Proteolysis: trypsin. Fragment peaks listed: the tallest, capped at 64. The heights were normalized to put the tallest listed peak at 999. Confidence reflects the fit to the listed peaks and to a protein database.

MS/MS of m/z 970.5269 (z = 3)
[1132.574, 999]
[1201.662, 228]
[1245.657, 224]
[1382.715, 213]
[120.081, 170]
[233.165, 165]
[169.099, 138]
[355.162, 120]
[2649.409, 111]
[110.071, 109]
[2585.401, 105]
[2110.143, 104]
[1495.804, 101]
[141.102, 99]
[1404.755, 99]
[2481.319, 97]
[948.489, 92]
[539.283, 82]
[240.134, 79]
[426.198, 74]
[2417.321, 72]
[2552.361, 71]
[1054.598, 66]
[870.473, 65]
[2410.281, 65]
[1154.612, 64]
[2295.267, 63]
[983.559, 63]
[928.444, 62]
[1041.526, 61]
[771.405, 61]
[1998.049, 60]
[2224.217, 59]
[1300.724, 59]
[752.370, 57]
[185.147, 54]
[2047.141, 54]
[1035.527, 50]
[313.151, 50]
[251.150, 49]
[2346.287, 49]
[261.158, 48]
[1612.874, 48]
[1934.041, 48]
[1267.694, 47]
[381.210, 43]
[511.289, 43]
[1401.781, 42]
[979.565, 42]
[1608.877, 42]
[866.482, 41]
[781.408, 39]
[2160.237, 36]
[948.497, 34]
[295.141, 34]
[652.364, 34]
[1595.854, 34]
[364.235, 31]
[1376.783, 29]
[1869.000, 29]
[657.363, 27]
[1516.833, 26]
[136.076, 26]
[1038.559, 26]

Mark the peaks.
752.370 is y6; 948.489 is y8 +PV; 1035.527 is y9 +S; 1132.574 is y10 +P; 1245.657 is y11 +L; 1382.715 is y12 +H; 1495.804 is y13 +L; 1608.877 is y14 +I; 1869.000 is y16 +M(+15.99)I; 1998.049 is y17 +E; 2224.217 is y19 +LL; 2295.267 is y20 +A; 2410.281 is y21 +D; 2481.319 is y22 +A; 2552.361 is y23 +A; 2649.409 is y24 +P; 261.158 is b2 +FL; 1934.041 is y17-CH4SO; 2047.141 is y18-CH4SO; 2346.287 is y21-CH4SO; 2417.321 is y22-CH4SO; 2585.401 is y24-CH4SO; 233.165 is a2; 141.102 is int. PA-CO; 169.099 is int. PA; 240.134 is int. PAA; 251.150 is int. LH; 355.162 is int. PAAD; 364.235 is int. ILH; 381.210 is int. PSPV; 426.198 is int. PAADA; 539.283 is int. PAADAL; 110.071 is immonium H; 120.081 is immonium F; 136.076 is immonium Y

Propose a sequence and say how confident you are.
FLPAADALLEM(+15.99)IILHLPSPVTAQNYR
Probability correct: 99%
Lower-ranked matches: -

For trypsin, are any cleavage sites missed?
No site was missed.

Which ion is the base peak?
What appears at m/z 1132.574 is y10, namely the last 10 residues (PSPVTAQNYR), charge 1+.

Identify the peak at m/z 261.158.
That peak, m/z 261.158, is b2: the first 2 residues (FL), charge 1+.